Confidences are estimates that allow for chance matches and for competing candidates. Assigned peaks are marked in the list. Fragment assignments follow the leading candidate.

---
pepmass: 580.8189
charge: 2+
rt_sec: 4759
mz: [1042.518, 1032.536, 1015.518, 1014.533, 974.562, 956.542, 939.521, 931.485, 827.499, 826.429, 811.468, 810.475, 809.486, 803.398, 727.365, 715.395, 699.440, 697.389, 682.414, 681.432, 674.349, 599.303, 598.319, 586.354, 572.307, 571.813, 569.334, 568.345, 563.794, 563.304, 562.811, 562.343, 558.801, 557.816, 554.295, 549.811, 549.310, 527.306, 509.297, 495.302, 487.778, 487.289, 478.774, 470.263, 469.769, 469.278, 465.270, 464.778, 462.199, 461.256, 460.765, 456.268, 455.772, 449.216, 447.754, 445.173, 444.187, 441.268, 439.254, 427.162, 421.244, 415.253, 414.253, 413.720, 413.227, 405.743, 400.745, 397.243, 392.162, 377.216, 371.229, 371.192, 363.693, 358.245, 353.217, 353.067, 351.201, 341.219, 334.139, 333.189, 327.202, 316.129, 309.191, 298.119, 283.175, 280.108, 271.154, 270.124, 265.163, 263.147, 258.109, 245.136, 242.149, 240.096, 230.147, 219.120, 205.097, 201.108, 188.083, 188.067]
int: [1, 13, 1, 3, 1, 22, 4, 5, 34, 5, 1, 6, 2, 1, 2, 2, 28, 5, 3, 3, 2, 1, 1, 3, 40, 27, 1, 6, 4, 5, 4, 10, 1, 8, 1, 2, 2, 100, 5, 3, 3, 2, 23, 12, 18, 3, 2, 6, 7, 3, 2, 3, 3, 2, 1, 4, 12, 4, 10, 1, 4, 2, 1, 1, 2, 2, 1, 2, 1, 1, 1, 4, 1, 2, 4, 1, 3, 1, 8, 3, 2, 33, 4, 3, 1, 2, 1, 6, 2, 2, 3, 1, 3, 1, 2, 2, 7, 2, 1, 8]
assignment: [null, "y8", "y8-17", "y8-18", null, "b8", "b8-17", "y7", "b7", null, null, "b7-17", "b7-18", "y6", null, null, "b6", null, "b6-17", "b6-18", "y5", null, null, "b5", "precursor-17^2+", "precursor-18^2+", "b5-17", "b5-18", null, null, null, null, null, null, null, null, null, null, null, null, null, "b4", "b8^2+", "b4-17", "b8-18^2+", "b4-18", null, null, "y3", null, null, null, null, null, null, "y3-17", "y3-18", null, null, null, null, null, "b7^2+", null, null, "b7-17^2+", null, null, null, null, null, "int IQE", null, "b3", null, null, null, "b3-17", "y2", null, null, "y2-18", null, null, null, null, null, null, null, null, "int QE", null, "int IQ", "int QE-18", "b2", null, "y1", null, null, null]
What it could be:
  KTKEVIQEW [0.90]
  KTKEVLQEW [0.10]
These differ only by I and L, which have the same mass.
Molecular formula: C53H85N13O16
Calculated monoisotopic mass: 1159.6237 Da
Explained intensity: 57%
Observed mass: 1159.623 Da
Order not fixed by the main ion series: none

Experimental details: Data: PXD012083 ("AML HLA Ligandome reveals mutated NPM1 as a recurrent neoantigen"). Taxonomy: Homo sapiens. The peptides were not produced by a protease digestion step. The fragments were produced by CID.